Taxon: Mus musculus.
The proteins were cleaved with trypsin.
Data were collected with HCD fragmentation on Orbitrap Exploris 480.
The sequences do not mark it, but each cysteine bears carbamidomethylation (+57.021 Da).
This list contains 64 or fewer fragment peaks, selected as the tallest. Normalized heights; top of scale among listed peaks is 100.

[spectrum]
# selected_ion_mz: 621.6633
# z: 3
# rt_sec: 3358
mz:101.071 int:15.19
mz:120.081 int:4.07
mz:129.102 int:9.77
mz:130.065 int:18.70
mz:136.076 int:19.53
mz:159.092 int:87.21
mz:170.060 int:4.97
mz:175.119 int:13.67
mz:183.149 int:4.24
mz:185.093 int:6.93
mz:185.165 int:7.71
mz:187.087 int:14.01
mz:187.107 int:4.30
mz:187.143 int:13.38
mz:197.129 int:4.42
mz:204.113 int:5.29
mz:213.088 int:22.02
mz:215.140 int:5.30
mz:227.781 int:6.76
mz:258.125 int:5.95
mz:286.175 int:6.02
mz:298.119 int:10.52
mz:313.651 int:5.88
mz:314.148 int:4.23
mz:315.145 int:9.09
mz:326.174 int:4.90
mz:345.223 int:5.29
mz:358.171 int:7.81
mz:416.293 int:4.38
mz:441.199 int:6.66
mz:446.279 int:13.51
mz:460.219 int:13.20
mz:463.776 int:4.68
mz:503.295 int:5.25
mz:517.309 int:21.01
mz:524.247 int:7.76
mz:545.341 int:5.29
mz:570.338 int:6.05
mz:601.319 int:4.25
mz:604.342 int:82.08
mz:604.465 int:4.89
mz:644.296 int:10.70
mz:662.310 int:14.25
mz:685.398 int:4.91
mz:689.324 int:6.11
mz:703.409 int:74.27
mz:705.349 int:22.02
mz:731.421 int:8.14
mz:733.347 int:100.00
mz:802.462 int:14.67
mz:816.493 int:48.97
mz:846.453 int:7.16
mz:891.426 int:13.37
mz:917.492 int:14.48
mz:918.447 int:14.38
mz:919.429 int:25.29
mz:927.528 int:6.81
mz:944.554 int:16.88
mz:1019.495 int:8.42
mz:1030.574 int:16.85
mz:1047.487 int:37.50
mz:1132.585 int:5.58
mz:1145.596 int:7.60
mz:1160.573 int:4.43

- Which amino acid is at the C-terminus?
  Arginine (R).

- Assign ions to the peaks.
  175.119 → y(1)+
345.223 → y(3)+
517.309 → y(5)+
604.342 → y(6)+
703.409 → y(7)+
816.493 → y(8)+
944.554 → y(9)+
460.219 → b(4)+
662.310 → b(6)+
733.347 → b(7)+
919.429 → b(8)+
1047.487 → b(9)+
524.247 → b(9)++
1160.573 → b(10)+
685.398 → y(7)-H2O+
927.528 → y(9)-NH3+
463.776 → y(9)-H2O++
644.296 → b(6)-H2O+
358.171 → b(7)-H2O++
705.349 → a(7)+
891.426 → a(8)+
1019.495 → a(9)+
187.107 → VS internal
258.125 → AW internal
315.145 → WQ internal
101.071 → immonium Q
159.092 → immonium W

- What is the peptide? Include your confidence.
  RDTSTTAWQIVSATVAR, high